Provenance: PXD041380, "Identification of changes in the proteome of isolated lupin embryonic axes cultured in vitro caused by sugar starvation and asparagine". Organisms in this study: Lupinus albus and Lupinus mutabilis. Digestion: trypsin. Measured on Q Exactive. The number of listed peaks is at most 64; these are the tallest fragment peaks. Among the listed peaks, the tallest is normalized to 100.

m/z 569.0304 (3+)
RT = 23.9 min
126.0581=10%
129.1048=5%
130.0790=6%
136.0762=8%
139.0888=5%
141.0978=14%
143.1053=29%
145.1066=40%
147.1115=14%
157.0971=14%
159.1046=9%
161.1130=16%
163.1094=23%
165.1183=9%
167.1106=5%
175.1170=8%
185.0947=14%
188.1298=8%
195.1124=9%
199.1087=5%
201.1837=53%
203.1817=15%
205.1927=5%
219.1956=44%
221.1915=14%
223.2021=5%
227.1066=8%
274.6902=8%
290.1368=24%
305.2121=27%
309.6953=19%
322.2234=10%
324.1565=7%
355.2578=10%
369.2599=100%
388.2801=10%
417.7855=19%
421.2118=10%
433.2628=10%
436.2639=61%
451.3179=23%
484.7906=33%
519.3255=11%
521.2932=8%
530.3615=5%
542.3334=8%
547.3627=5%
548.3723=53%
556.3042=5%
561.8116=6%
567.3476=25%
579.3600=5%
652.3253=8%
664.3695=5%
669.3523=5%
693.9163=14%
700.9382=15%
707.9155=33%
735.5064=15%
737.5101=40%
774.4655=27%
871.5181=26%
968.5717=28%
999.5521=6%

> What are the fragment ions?
451.32 (y_1), 548.37 (y_2), 274.69 (y_2^2), 774.47 (y_4), 871.52 (y_5), 436.26 (y_5^2), 968.57 (y_6), 484.79 (y_6^2), 737.51 (b_1), 369.26 (b_1^2), 417.79 (b_2^2), 579.36 (b_5^2), 530.36 (y_2-18), 324.16 (int(PPE)), 305.21 (intact tag)

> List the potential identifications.
1. (itraq8)-K(itraq8)PPPEPK(itraq8) (prob. 99%)

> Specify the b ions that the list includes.
b1, b2 and b5.